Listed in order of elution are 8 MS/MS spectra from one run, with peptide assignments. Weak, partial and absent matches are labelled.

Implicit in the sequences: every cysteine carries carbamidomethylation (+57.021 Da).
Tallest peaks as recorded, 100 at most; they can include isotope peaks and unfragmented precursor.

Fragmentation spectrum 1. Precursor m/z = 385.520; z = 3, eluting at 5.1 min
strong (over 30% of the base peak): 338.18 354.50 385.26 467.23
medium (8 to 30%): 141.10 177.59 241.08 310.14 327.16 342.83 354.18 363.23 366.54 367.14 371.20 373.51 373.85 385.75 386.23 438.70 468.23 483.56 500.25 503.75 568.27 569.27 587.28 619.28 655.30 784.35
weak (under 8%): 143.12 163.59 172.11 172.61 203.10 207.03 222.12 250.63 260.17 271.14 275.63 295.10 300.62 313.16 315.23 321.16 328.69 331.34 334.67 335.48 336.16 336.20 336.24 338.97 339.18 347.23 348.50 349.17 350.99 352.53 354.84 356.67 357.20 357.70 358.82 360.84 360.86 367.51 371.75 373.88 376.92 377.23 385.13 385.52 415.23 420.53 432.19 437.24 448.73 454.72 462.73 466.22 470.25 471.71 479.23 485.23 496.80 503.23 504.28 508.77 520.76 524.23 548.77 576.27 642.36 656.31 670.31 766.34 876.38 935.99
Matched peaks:
177.59 → b2-NH3++
250.63 → b3++
275.63 → y4-H2O++
321.16 → y2-NH3
338.18 → y2
339.18 → y2 M+1
354.18 → b2-NH3
371.20 → b2
385.52 → parent+++
467.23 → y3
468.23 → y3 M+1
500.25 → b3
568.27 → y4
569.27 → b4-H2O
587.28 → b4
655.30 → y5
656.31 → y5 M+1
670.31 → b5-H2O
766.34 → y6-H2O
784.35 → y6
Likeliest peptide: K(+114.04)QESTEYR (0.99)
Elemental formula: C47H75N15O19
Source protein: Vimentin (VIM, P08670)
Location: 313-320

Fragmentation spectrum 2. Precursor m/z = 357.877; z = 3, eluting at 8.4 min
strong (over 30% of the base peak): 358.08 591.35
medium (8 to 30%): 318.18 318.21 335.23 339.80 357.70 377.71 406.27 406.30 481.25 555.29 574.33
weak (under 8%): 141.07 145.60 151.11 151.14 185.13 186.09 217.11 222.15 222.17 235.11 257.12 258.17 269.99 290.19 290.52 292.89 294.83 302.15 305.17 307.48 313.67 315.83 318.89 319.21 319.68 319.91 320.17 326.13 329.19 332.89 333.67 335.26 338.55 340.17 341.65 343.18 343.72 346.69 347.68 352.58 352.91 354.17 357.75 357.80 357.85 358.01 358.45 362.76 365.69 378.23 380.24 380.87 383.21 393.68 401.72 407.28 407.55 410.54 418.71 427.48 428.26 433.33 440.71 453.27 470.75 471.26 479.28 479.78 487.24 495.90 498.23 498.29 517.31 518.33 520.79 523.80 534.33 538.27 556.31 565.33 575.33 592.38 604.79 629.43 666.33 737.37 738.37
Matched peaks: nothing assigned
Likeliest peptide: unknown

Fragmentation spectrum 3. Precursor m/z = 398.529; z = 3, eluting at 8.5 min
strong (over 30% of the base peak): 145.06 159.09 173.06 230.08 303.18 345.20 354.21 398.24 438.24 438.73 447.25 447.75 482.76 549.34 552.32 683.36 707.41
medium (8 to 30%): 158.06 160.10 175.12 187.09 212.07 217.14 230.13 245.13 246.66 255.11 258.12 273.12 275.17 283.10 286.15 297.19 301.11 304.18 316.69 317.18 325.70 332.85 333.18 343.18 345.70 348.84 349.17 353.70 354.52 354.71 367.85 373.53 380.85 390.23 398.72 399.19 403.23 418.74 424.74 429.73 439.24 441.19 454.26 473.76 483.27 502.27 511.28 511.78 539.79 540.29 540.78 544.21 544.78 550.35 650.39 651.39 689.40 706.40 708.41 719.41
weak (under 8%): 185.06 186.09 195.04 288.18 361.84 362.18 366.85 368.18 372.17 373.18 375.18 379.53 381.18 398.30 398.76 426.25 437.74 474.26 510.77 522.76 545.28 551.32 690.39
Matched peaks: nothing assigned
Likeliest peptide: no reliable match

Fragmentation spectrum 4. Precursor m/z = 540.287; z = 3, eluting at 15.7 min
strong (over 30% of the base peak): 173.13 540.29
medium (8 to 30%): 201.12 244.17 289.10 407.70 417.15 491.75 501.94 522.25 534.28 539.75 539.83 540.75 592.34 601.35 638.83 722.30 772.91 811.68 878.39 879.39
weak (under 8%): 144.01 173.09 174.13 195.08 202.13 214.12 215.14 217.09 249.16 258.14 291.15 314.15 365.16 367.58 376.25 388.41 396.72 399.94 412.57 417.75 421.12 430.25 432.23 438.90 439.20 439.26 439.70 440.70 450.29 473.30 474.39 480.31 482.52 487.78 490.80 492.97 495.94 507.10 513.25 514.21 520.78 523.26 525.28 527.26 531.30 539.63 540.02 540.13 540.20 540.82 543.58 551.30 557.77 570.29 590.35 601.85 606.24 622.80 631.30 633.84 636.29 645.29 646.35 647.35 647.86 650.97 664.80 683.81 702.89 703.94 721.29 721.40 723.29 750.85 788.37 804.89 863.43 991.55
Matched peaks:
289.10 → b2
417.15 → b3
514.21 → b4
592.34 → y10-H2O++
601.35 → y10++
601.85 → y10++ M+1
991.55 → y8
Likeliest peptide: CQQPIGTKSFIPK(+114.04) picked at isotope +1 (0.75); alternatively CQQPIGTK(+114.04)SFIPK picked at isotope +1 (0.15)
Source protein: Four and a half LIM domains protein 2 (FHL2, Q14192)
Location: 132-144

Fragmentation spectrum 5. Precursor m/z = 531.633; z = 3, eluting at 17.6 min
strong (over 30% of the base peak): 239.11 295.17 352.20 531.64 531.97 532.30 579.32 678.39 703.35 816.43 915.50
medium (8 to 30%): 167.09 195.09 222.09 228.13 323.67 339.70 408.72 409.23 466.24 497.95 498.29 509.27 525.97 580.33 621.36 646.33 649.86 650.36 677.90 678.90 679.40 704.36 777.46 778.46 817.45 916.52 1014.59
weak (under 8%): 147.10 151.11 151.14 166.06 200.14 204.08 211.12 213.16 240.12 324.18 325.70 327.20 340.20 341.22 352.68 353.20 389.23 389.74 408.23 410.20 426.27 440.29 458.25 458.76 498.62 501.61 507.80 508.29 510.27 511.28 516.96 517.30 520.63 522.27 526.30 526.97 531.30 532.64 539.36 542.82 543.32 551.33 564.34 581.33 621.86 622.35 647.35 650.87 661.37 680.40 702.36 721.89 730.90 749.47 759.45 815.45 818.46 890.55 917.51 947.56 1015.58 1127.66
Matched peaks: nothing assigned
Likeliest peptide: no confident match

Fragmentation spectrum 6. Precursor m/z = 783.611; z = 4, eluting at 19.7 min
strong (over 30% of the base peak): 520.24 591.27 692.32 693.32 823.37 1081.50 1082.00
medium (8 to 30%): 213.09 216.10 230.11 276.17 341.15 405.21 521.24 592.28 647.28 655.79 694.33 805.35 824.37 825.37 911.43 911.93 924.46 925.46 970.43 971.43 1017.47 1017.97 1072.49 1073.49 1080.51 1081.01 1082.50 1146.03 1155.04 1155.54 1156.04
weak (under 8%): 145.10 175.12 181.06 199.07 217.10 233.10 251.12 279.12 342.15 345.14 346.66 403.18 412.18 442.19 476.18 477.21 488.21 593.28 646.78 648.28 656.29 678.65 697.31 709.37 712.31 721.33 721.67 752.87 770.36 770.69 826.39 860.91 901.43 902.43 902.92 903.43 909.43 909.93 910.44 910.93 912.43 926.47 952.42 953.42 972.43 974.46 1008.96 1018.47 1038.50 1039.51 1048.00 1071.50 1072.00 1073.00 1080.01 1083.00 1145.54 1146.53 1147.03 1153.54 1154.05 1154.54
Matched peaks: nothing assigned
Likeliest peptide: none found

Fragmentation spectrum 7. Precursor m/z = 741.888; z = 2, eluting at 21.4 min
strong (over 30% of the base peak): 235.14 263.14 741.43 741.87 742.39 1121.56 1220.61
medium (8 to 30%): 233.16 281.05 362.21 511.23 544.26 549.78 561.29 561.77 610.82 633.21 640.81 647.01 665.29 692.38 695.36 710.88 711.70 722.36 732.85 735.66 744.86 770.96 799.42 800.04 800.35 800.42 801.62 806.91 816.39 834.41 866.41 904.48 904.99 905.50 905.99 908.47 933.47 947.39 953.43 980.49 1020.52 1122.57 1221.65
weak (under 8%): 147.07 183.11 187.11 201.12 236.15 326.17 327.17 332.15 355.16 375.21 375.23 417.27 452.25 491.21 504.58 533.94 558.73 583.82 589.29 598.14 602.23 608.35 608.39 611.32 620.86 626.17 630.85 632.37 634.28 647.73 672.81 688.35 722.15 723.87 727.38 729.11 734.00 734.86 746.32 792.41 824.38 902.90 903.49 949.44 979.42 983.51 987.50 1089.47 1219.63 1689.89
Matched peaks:
235.14 → a2
236.15 → a2 M+1
263.14 → b2
362.21 → b3
375.23 → y3
561.29 → y9++
610.82 → y10++
611.32 → y10++ M+1
1020.52 → y8
1121.56 → y9
1122.57 → y9 M+1
Likeliest peptide: YVVTSVSWWSHK(+4.03) (0.60)

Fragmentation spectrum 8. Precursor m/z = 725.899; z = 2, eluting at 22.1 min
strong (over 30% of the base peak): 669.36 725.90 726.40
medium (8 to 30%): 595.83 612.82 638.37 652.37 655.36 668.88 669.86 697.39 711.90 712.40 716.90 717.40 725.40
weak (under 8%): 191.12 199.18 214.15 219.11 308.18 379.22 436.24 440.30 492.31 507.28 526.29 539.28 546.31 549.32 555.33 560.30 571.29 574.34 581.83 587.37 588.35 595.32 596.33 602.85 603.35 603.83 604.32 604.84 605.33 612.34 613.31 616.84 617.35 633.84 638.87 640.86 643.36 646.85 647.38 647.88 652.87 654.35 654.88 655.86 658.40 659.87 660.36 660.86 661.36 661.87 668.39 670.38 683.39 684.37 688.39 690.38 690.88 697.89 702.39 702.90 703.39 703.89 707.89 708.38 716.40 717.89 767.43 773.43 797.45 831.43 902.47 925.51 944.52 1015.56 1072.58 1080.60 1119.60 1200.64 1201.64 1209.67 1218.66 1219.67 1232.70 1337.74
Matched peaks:
199.18 → a2
379.22 → y3
492.31 → y4
549.32 → y5
612.82 → y11++
613.31 → y11++ M+1
660.36 → y12-H2O++
660.86 → y12-H2O++ M+1
661.36 → y12-H2O++ M+2
669.36 → y12++
716.90 → parent-H2O++
717.40 → parent-H2O++ M+1
725.90 → parent++
726.40 → parent++ M+1
767.43 → b7-CH4SO
831.43 → b7
902.47 → b8
1072.58 → b10
1337.74 → y12
Likeliest peptide: ILTVQEM(+15.99)AGLNNK(+4.03) (0.80)

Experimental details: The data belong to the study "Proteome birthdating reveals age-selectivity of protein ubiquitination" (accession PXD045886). Material from Homo sapiens was analysed. The study develops proteome birthdating, which barcodes proteins by their time of synthesis with NeuCode isotopic lysine labels, to measure turnover and the age distribution of ubiquitinated proteins in human cells. These two runs are vehicle (DMSO) treated replicates. Conditions of this sample: treatment: vehicle (DMSO). Proteins were subjected to digestion with trypsin. Mass spectrometer Orbitrap Fusion Lumos, fragmentation HCD.